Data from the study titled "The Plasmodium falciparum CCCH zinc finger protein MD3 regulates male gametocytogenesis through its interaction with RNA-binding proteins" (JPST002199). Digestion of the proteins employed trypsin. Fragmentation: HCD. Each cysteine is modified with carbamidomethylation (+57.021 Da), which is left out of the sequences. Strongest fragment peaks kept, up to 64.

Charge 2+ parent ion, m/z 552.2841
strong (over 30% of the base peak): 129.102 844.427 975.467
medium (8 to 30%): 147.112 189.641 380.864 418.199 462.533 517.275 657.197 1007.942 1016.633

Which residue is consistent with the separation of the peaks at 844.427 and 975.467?
The peaks are 131.040 apart, matching methionine (M) with residue mass 131.040.

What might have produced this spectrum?
KMNNVVNER - 0.99

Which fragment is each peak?
y3 418.199, y4 517.275, y7 844.427, y8 975.467

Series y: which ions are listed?
y3, y4, y7 and y8.